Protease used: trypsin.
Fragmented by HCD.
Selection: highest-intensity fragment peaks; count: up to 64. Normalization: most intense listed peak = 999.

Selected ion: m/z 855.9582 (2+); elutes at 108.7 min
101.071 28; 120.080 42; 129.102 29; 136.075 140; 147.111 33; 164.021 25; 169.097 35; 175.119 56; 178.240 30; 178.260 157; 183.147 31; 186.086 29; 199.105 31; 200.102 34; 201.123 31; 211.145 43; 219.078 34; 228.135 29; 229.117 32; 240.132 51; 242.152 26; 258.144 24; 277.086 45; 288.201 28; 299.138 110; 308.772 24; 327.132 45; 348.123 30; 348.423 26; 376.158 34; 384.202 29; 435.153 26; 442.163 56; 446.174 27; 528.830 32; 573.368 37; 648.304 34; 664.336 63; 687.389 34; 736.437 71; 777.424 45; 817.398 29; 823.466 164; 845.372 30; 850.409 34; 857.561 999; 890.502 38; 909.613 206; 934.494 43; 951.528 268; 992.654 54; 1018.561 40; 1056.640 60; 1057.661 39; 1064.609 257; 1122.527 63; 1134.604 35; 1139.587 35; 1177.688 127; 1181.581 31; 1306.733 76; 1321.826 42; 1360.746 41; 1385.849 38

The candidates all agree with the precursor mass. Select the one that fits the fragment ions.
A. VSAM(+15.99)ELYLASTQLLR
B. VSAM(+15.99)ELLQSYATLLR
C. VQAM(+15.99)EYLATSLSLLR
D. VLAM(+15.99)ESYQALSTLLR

(B)
Matches (b and y ions) = 6 for A, 10 for B, 3 for C and 3 for D.

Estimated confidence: 99%
Fragment ions: y1+ (175.119) | y2+ (288.201) | y5+ (573.368) | y6+ (736.437) | y7+ (823.466) | y8+ (951.528) | y9+ (1064.609) | y10+ (1177.688) | y11+ (1306.733) | b3+ (258.144) | y8-NH3+ (934.494) | b2-H2O+ (169.097) | b3-H2O+ (240.132) | int. AM(+15.99)E (348.123) | int. SAM(+15.99)E (435.153) | immonium Q (101.071) | immonium Y (136.075)